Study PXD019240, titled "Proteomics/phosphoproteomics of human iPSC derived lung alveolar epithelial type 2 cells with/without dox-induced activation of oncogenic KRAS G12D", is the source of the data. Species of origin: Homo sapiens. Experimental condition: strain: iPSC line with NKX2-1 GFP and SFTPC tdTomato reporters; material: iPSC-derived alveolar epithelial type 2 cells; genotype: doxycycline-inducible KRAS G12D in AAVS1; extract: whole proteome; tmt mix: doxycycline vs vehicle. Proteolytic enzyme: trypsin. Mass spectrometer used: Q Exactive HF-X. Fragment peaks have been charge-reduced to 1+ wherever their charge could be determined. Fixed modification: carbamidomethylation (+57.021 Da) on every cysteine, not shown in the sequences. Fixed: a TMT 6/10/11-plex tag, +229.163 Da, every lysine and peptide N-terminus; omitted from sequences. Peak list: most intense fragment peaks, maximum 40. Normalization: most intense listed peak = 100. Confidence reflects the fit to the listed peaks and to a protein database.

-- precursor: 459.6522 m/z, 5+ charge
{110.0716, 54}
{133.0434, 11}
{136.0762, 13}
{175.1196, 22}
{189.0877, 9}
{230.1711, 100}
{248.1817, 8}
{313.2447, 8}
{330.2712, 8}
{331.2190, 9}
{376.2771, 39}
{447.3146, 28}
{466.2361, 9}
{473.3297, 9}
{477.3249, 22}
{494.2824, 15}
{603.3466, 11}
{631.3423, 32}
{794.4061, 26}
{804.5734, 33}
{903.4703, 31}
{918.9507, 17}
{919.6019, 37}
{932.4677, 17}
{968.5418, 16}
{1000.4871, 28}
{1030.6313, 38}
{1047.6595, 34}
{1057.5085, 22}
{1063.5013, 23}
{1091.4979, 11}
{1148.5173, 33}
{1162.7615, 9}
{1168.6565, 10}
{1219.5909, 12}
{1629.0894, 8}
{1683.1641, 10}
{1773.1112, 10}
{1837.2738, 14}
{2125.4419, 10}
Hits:
  TYHYHCGVQDKAK (0.99)
Modified residues: only the fixed ones; Intensity explained: 65%; Backbone bonds with an ion: 12 of 12; Protein's organism: Homo sapiens; Residues the ladder does not order: none
Peaks accounted for: 376.28 [y1], 447.31 [y2], 804.57 [y3], 919.60 [y4], 1047.66 [y5], 331.22 [b1], 494.28 [b2], 631.34 [b3], 794.41 [b4], 466.24 [b5++], 1091.50 [b6], 1148.52 [b7], 1030.63 [y5-NH3], 603.35 [a3], 1063.50 [a6], 110.07 [imm. H], 133.04 [imm. C(cam)], 136.08 [imm. Y], 230.17 [tag ion]